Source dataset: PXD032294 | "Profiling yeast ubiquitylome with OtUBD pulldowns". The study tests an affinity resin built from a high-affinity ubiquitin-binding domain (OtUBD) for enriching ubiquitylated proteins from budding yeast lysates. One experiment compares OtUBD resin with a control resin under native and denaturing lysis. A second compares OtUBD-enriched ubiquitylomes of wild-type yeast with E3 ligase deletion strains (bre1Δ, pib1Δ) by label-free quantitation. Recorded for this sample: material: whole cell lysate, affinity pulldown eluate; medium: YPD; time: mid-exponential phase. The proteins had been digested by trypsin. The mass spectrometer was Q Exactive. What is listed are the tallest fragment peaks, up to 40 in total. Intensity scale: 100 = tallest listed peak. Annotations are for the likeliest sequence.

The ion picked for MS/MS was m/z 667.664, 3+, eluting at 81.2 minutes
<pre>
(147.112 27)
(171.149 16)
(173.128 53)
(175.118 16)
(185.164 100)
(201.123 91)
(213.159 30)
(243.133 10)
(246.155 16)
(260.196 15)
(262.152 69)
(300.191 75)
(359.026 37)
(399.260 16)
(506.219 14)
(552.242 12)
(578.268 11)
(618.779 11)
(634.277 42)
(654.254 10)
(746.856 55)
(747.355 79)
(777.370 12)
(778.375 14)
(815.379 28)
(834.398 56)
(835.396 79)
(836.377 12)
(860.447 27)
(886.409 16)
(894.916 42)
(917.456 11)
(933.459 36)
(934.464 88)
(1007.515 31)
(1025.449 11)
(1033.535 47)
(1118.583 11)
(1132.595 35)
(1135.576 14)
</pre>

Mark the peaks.
175.118 y1, 185.164 a2, 213.159 b2, 262.152 y2, 506.219 y4, 634.277 y5, 747.355 y6, 860.447 y7, 886.409 y15-NH3++, 894.916 y15++, 1007.515 y8, 1135.576 y9

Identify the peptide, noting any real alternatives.
#1 VLNSNSNHQFLLQEDSR [99%]

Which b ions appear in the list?
b2.

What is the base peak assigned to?
m/z 185.164 is due to a2, that is, the first 2 residues (VL), charge 1+, minus CO.